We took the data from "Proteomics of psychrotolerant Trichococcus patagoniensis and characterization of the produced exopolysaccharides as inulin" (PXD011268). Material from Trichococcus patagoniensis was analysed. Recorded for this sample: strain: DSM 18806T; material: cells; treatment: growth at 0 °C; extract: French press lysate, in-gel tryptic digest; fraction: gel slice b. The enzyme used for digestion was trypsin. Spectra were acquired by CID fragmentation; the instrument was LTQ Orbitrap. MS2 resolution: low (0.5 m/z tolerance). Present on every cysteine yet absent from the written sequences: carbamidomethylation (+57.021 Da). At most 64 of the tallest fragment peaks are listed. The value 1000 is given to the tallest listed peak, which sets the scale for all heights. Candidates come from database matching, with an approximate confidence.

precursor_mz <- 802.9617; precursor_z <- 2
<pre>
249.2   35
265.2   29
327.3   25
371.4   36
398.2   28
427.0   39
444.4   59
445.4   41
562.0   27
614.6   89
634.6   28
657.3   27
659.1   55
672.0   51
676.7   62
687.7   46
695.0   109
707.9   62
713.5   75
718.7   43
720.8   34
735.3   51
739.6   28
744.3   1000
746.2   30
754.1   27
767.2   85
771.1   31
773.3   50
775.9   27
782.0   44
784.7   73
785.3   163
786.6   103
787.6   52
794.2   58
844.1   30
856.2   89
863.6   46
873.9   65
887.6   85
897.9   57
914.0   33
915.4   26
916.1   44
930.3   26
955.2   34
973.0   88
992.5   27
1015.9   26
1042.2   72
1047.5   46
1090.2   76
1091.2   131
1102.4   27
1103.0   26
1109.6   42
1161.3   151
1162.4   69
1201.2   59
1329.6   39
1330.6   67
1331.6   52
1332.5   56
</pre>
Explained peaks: {"444.4": "y4", "614.6": "y6", "713.5": "y7", "784.7": "y8", "744.3": "b15²⁺"}
Proposed peptide: SSFGTDLLAVVAGLRV [98%]
Modifications: none; Explained intensity: 29%; Bonds covered: 5 of 15; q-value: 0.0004; Source protein: UDP-N-acetylmuramoyl-tripeptide--D-alanyl-D-alanine ligase (murF, A0A2T5IF31); Taxon: Trichococcus patagoniensis; Precursor neutral mass: 1603.909 Da